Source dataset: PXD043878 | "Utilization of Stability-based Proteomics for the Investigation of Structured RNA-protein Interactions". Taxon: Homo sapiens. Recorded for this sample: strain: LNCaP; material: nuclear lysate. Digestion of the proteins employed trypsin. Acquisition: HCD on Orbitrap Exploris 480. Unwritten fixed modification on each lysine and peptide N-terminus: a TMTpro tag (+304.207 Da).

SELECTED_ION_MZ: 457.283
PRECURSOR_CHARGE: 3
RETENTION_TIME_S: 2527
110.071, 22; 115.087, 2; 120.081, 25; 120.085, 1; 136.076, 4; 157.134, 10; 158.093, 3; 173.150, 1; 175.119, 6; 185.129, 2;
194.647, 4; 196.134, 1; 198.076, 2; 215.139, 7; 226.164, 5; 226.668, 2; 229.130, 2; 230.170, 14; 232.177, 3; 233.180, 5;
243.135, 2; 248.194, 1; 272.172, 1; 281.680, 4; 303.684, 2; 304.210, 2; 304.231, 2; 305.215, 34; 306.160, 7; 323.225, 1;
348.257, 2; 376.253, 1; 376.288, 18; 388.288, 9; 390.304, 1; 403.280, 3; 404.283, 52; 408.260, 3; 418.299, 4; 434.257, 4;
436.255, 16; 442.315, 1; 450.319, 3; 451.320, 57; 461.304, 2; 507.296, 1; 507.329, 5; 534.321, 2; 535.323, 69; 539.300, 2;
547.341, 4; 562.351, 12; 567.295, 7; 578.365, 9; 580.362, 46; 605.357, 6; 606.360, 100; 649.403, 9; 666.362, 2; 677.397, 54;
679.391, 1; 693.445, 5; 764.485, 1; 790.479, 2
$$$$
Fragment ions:
mz,ion
451.320,y1
226.164,y1^2+
580.362,y2
693.445,y3
764.485,y4
404.283,b1
535.323,b2
606.360,b3
677.397,b4
790.479,b5
562.351,y2-18
281.680,y2-18^2+
376.288,a1
507.329,a2
578.365,a3
649.403,a4
157.134,int(AI-28)
185.129,int(AI)
215.139,int(IE-28)
243.135,int(IE)
305.215,cleaved tag
Candidate: VMAAIEK
Certainty: high
Mods: only the fixed ones | Explained intensity: 73% | Cleavages seen: 6 of 6